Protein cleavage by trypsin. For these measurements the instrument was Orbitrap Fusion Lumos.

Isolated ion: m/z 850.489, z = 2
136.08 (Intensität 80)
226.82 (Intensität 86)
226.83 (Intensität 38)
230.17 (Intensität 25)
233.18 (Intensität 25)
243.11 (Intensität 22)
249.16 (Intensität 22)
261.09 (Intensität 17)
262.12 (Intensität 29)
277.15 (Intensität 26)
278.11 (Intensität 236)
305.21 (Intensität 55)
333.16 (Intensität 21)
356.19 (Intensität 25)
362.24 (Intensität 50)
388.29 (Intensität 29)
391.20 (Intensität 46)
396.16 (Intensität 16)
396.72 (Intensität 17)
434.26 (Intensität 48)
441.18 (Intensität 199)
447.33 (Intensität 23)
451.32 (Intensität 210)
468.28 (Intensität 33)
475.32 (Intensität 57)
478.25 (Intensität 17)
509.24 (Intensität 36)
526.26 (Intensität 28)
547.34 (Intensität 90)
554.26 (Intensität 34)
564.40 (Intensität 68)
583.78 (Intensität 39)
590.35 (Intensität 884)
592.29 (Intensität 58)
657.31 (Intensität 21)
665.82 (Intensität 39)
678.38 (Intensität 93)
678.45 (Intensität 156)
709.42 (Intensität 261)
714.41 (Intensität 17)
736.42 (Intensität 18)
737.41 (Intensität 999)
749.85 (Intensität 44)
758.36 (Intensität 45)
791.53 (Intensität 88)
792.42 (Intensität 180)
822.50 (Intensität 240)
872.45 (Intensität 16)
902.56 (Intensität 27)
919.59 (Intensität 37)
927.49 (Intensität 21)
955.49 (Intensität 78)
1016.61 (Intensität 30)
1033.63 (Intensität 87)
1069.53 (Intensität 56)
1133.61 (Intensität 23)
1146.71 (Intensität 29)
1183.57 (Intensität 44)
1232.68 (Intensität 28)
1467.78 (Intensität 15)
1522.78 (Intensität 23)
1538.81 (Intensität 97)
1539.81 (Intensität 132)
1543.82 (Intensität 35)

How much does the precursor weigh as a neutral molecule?
It comes to 1698.963 Da, via (m/z − 1.00728) × 2.

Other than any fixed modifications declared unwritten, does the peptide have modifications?
Yes, this peptide has a TMTpro tag on K11.

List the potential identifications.
YNYLINQLNIK(tmtpro) (confidence 0.99)

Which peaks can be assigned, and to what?
451.32 → y1
564.40 → y2
678.45 → y3
791.53 → y4
919.59 → y5
1033.63 → y6
1146.71 → y7
278.11 → b2
441.18 → b3
554.26 → b4
902.56 → y5-NH3
1016.61 → y6-NH3
261.09 → b2-NH3
526.26 → a4
356.19 → int(INQ)
391.20 → int(NYL)
136.08 → imm. Y
305.21 → intact tag

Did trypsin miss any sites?
None.

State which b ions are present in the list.
b2, b3 and b4.

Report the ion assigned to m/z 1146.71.
m/z 1146.71 is identified as y7, representing the last 7 residues (INQLNIK), charge 1+.

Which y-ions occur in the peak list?
y1, y2, y3, y4, y5, y6 and y7.